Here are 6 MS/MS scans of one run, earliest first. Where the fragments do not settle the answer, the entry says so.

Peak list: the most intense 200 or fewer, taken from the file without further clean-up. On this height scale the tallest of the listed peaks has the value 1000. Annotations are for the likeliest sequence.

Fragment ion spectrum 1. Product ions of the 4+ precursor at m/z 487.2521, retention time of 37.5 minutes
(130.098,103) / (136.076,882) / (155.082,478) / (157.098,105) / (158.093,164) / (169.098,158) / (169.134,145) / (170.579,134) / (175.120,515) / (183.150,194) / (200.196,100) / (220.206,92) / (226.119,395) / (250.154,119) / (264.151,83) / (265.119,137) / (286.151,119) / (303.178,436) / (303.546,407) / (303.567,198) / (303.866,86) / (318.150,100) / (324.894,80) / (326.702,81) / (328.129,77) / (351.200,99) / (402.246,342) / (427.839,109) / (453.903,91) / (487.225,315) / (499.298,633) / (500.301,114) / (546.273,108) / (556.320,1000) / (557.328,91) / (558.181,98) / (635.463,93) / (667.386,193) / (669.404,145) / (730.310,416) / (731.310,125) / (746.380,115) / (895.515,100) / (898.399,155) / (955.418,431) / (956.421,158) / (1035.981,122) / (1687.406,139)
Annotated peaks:
m/z 155.082: GP internal
m/z 157.098: VG internal
m/z 158.093: y1-NH3
m/z 169.098: PA internal
m/z 175.120: y1
m/z 226.119: AGP internal
m/z 250.154: y5^2
m/z 286.151: y3-NH3
m/z 303.178: y3
m/z 402.246: y4
m/z 499.298: y5
m/z 500.301: y5 M+1
m/z 556.320: y6
m/z 557.328: y6 M+1
m/z 669.404: y7
m/z 730.310: b8
m/z 731.310: b8 M+1
m/z 898.399: b10
m/z 955.418: b11
m/z 956.421: b11 M+1
Assignment: SGDRGEAGPAGPAGPIGPVGAR (very likely)
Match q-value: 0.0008

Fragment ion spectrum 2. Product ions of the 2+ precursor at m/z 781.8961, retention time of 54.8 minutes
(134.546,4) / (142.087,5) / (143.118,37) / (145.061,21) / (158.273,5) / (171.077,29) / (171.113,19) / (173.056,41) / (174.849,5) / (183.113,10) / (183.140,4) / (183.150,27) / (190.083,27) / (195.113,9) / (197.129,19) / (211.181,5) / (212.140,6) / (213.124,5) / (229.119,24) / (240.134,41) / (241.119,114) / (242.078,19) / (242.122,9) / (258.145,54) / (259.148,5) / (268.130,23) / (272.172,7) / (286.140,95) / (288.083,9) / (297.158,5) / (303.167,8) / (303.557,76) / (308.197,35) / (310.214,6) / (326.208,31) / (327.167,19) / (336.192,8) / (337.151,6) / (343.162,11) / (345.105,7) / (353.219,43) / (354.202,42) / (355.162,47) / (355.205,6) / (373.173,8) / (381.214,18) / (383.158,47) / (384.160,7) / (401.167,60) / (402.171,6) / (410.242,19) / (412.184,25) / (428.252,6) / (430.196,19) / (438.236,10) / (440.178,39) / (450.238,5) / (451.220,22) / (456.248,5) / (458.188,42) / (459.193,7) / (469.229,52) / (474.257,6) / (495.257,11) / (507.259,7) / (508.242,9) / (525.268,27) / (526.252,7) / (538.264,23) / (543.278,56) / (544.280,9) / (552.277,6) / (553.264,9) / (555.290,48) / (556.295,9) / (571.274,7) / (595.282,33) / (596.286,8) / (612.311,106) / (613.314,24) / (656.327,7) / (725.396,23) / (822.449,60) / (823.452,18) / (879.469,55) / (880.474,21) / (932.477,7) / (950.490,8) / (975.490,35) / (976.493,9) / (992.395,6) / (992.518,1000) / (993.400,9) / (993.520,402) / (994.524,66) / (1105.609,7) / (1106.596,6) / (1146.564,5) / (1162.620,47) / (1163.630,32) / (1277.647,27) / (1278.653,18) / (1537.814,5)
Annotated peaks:
m/z 145.061: a2
m/z 171.113: y2-H2O
m/z 173.056: b2
m/z 268.130: TPS-H2O internal
m/z 286.140: TPS internal
m/z 343.162: GTPS internal
m/z 430.196: a5
m/z 440.178: b5-H2O
m/z 458.188: b5
m/z 459.193: b5 M+1
m/z 543.278: a6
m/z 544.280: a6 M+1
m/z 553.264: b6-H2O
m/z 571.274: b6
m/z 992.518: y8
m/z 993.520: y8 M+1
m/z 994.524: y8 M+2
m/z 1105.609: y9
Assignment: DGTPSLFDWLLELG (toss-up)

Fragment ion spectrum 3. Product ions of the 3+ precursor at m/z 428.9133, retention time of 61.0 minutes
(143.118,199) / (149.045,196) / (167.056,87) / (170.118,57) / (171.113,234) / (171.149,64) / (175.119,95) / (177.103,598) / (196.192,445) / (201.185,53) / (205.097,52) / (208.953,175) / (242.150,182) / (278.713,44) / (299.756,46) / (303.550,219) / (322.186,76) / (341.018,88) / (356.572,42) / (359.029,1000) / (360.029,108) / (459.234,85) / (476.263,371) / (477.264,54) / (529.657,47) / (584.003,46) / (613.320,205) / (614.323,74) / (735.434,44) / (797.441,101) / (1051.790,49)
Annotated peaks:
m/z 175.119: y1
m/z 177.103: a2
m/z 205.097: b2
m/z 242.150: GIA internal
m/z 322.186: y2
m/z 459.234: y4-NH3
m/z 476.263: y4
m/z 477.264: y4 M+1
m/z 613.320: y5
m/z 614.323: y5 M+1
m/z 797.441: y7
Assignment: GFLGIALHPGFR (near certain)
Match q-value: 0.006

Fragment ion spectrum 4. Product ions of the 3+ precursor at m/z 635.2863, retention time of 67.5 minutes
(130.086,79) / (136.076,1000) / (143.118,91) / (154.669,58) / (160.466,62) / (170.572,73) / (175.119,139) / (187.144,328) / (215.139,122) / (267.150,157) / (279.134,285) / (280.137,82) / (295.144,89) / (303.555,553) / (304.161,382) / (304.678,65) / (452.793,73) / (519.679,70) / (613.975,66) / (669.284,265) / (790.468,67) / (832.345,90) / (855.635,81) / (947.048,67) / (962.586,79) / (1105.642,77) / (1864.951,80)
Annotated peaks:
m/z 136.076: imm Y
m/z 175.119: y1
m/z 187.144: a2
m/z 215.139: b2
m/z 267.150: FF-CO internal
m/z 295.144: FF internal
m/z 304.161: y2
m/z 669.284: y5
m/z 832.345: y6
Assignment: TLFFVGDEYYSYDER (very likely)
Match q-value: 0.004

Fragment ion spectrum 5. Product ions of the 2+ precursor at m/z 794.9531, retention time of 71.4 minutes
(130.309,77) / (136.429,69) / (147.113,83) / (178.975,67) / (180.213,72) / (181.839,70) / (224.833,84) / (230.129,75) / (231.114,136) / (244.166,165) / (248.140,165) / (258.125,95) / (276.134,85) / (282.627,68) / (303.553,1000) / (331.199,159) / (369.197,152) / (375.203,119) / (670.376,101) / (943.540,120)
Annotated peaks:
m/z 147.113: y1
m/z 244.166: y2
m/z 248.140: a2
m/z 258.125: b2-H2O
m/z 276.134: b2
m/z 331.199: y3
m/z 375.203: b3
m/z 943.540: y9
Assignment: QFVTGIIDSLAISPK (very likely)
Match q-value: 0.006

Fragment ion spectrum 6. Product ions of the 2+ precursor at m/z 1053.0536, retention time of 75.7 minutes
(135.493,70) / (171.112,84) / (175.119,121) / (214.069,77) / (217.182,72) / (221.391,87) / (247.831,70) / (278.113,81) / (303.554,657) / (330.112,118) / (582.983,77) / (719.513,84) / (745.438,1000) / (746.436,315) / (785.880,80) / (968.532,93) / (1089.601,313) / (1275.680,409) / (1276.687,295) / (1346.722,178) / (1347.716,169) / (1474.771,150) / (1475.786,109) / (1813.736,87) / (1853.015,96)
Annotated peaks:
m/z 171.112: b2
m/z 175.119: y1
m/z 745.438: y6
m/z 746.436: y6 M+1
m/z 1089.601: y10
m/z 1275.680: y11
m/z 1276.687: y11 M+1
m/z 1346.722: y12
m/z 1347.716: y12 M+1
m/z 1474.771: y13
m/z 1475.786: y13 M+1
Assignment: AVEM(ox)ALQAWSSAVPLNFVR (very likely)
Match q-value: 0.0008

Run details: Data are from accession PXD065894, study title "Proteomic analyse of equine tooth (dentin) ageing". The biological source of the sample is Equus caballus. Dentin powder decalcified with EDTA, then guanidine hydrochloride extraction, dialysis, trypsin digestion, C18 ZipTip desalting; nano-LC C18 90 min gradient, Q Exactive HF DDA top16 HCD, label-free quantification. Recorded for this sample: material: dentin. The protease here was trypsin. Tandem mass spectra were obtained on Q Exactive HF.